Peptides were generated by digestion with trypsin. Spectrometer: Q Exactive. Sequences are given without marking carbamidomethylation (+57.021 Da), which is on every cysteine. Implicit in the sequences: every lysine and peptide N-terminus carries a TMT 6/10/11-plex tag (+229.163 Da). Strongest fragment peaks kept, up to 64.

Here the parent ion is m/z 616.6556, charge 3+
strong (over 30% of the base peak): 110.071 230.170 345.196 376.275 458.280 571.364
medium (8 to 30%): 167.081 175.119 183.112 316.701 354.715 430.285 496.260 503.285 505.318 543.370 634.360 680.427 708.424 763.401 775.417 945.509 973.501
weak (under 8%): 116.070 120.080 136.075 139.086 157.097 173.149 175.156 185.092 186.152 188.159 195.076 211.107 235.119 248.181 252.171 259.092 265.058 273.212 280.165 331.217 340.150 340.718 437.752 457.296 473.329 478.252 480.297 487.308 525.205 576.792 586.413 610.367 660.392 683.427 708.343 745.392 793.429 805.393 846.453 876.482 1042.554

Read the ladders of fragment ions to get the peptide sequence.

The precursor at m/z 616.6556 with charge 3+ has a neutral mass of 1846.945 Da.

Reading the y ions from the C-terminus, with water plus a proton (19.018) as the start:
y1 376.275: +357.257 = K(+229.16)
y2 505.318: +129.043 = E
y3 634.360: +129.042 = E
y4 763.401: +129.041 = E
y5 876.482: +113.081 = L/I
MH+ exceeds the last y ion by 971.47, corresponding to a gap, left open

b ladder, read from the N-terminal end, beginning with a proton (1.007):
b1 345.196: +344.189 = D with the terminal +229.16
b2 458.280: +113.084 = L/I
b3 571.364: +113.084 = L/I
b4 708.424: +137.060 = H

Joining the ladders at b 708.424 and y 876.482: 264.05 = a gap, left open

Partial sequence: DLLH[264.05]LEEEK. Mass does not tell L from I, so L stands for either.

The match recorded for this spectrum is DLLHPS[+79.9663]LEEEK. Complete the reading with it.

PS[+79.9663] accounts for the 264.05 gap (calc. 264.051).
Total: 1846.948 Da calculated, 1846.945 Da from the precursor.

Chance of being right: 99%
Fragment ions:
- imm H, 110.071
- tag ion, 230.170
- int HP, 235.119
- int EE, 259.092
- int PS[+79.9663], 265.058
- b1, 345.196
- b4^2, 354.715
- y1, 376.275
- a2, 430.285
- b6-H3PO4^2, 437.752
- b2, 458.280
- y2-H2O, 487.308
- y2, 505.318
- a3, 543.370
- b3, 571.364
- y3, 634.360
- a4, 680.427
- b4, 708.424
- y4-H2O, 745.392
- y4, 763.401
- y5, 876.482
- y6-H3PO4, 945.509
- y7-H3PO4, 1042.554